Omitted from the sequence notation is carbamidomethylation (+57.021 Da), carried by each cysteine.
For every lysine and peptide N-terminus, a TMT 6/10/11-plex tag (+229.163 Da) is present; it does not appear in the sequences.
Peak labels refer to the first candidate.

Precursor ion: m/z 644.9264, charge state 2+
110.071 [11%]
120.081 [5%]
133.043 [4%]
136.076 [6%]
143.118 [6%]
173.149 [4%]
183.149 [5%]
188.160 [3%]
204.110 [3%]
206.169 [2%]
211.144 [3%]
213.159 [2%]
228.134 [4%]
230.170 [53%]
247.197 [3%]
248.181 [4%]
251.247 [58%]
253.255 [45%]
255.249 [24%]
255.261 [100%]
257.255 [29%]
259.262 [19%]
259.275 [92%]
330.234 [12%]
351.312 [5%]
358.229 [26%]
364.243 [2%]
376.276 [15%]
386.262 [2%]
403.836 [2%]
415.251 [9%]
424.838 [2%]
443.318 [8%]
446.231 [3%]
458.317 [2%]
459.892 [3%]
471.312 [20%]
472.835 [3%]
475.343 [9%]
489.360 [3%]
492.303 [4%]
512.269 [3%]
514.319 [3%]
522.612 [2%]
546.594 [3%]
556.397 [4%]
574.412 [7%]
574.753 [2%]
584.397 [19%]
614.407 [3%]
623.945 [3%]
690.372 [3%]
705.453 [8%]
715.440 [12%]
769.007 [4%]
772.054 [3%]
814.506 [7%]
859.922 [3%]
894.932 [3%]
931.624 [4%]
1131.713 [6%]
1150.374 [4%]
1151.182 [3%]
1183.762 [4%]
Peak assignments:
376.28,y1
475.34,y2
574.41,y3
705.45,y4
931.62,y6
358.23,b1
471.31,b2
584.40,b3
715.44,b4
814.51,b5
458.32,y2-NH3
330.23,a1
443.32,a2
556.40,a3
230.17,tag ion
Leading candidate: QLIMVVK - high, 99%
Modifications: only the fixed ones; Calculated mass: 1287.8354 Da; Explained intensity: 28%; Protein: Clathrin heavy chain (MGAL_10B026917, A0A8B6GYC9); Location: 837-843; Protein's organism: Mytilus galloprovincialis

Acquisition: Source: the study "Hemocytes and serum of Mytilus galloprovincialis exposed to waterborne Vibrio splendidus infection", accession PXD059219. Organism of origin: Mytilus galloprovincialis. Protein digestion was performed with trypsin. MS instrument: LTQ Orbitrap Elite.